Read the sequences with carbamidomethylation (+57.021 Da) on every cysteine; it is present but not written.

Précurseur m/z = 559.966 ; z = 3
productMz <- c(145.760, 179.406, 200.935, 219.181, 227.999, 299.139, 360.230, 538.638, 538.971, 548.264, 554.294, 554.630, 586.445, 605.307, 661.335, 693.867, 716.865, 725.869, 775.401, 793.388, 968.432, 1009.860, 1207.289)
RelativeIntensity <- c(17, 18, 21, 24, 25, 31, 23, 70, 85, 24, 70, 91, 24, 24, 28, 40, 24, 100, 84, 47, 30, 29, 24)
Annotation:
* 548.264 = y10^2
* 661.335 = y12^2
* 725.869 = y13^2
* 775.401 = y14^2
* 693.867 = y13-CH4SO^2
* 716.865 = y13-H2O^2
* 554.294 = parent-NH3^3
* 554.630 = parent-NH3^3 13C
Interpretation: KVEIIKDGTEM[Oxidation]VGSR, probability 0.90
Mods: oxidation on M11; Molecular formula: C70H124N20O25S; From protein: Protein RecA (recA, A0A0D8FYH6); Position in protein: 224-238; Order not fixed by the main ion series: K6-R15

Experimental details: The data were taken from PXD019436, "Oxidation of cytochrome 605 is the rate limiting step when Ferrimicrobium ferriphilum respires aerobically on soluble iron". The sample originates from Ferrimicrobium acidiphilum DSM 19497. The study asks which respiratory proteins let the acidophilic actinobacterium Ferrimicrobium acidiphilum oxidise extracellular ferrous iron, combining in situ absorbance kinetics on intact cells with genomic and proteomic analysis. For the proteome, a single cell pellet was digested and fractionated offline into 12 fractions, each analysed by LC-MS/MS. Sample details: strain: DSM 19497; material: cells. The digestion used trypsin. Acquisition details: instrument Orbitrap Fusion, fragmentation HCD.